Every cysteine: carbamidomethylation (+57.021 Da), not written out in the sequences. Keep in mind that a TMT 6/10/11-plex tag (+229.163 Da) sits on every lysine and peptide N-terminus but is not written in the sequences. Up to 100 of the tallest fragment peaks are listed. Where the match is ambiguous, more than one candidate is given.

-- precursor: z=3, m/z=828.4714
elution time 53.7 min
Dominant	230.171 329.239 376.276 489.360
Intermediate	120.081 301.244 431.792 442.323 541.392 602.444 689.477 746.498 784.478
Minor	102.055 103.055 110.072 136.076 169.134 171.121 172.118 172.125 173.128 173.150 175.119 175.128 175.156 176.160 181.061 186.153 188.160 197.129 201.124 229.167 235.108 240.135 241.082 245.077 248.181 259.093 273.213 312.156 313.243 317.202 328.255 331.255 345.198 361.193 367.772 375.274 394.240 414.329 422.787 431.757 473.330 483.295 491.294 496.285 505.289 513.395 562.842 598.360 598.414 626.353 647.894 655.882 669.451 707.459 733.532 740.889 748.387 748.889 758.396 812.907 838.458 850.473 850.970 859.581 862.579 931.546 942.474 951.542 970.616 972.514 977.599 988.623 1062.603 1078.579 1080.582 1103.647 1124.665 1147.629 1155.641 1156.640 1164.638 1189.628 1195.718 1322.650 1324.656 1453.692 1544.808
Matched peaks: 376.276 y1; 733.532 y2; 862.579 y3; 431.792 y3++; 977.599 y4; 1124.665 y5; 562.842 y5++; 1195.718 y6; 598.360 y6++; 647.894 y7++; 850.473 y10++; 329.239 b1; 442.323 b2; 541.392 b3; 598.414 b4; 669.451 b5; 784.478 b6; 931.546 b7; 1189.628 b9; 422.787 y3-H2O++; 301.244 a1; 414.329 a2; 513.395 a3; 102.055 imm. E; 120.081 imm. F; 230.171 whole tag; 850.970 y10++ 13C
Best match: VLVGAN[+0.9840]FEEVAFDEKK
P(correct): 99%
Modifications: deamidation on N6; Theoretical neutral mass: 2482.3928 Da; Error: -0.2 ppm; Intensity explained: 51%; Protein: Protein disulfide-isomerase (P4hb, P09103); Residues: 373-388

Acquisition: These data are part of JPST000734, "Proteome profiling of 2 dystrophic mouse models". Sample: Mus musculus. Sample conditions: strain: C57BL/6 background; material: tibialis anterior muscle; health: mixed: healthy and Duchenne muscular dystrophy models; time: 80 weeks of age; multiplexed genotypes: wild type, mdx, mdx52 (3 mice each); fraction: IEF fraction 27. Proteins were cut into peptides with trypsin. The mass spectrometer used was Q Exactive, with HCD as the fragmentation method.